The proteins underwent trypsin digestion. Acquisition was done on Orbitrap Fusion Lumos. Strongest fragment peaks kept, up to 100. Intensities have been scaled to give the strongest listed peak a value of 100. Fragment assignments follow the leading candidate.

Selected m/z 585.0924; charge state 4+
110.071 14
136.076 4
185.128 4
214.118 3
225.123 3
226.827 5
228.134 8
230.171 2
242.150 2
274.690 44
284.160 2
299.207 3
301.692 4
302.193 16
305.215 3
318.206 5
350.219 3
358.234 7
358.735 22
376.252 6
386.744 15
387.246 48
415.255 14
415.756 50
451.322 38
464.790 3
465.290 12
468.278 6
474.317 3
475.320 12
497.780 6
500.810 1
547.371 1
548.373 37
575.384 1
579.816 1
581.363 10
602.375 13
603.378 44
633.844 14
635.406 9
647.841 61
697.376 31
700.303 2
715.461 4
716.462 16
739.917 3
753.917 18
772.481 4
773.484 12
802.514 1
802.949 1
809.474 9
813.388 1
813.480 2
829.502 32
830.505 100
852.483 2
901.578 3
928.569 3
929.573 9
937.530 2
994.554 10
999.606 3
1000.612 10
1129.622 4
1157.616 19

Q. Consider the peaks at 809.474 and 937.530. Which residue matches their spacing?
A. The distance between the peaks is 128.056, which fits the residue mass of glutamine (Q), 128.059.

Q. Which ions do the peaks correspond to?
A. 451.322 (y1), 548.373 (y2), 274.690 (y2(2+)), 635.406 (y3), 318.206 (y3(2+)), 468.278 (b1), 581.363 (b2), 809.474 (b4), 937.530 (b5), 994.554 (b6), 1157.616 (b7), 647.841 (b8(2+)), 697.376 (b9(2+)), 753.917 (b10(2+)), 716.462 (y4-H2O), 358.735 (y4-H2O(2+)), 1129.622 (a7), 284.160 (PVS internal), 350.219 (HVI internal), 110.071 (imm(H)), 136.076 (imm(Y)), 305.215 (whole tag)

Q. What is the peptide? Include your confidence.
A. (+304.21)-YLLDQGYHVIPVSPK(+304.21)
Posterior probability: 0.99

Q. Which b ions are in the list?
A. b1, b2, b4, b5, b6, b7, b8, b9 and b10.

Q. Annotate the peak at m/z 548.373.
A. The peak at m/z 548.373 is the ion y2, which here means the last 2 residues (PK), charge 1+.